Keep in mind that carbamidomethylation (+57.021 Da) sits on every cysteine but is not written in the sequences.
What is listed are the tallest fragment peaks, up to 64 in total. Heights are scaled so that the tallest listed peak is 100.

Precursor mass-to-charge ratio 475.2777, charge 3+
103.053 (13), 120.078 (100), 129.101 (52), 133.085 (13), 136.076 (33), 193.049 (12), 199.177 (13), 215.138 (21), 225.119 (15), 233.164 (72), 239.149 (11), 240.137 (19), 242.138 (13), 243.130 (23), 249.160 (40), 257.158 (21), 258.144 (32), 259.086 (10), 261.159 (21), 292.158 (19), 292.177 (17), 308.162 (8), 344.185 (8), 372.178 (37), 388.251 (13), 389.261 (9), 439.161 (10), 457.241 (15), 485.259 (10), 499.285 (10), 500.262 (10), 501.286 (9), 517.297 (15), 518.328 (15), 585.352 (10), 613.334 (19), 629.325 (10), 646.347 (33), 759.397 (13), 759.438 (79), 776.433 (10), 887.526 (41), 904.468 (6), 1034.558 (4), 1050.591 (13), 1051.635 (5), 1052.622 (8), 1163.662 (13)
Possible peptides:
  FIIYKIEELQK: 0.99
Mods: none | Molecular formula: C69H110N14O18 | Calculated mass: 1422.8123 Da | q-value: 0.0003 | Order not fixed by the main ion series: F1-I2, L9-K11
Peaks accounted for:
* 120.078 = imm F
* 759.438 = y6
* 233.164 = a2
* 129.101 = y1-H2O
* 887.526 = y7
* 372.178 = int IEE
* 646.347 = y5
* 136.076 = imm Y
* 258.144 = y2-NH3
* 261.159 = b2
* 517.297 = y4
* 1163.662 = y9
* 388.251 = y3
* 1050.591 = y8
* 485.259 = int IEEL
* 499.285 = y4-H2O
* 500.262 = y4-NH3
* 629.325 = y5-NH3

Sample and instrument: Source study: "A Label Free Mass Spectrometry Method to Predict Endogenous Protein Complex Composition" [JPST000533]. The sample originates from Arabidopsis thaliana. Proteins were subjected to digestion with trypsin.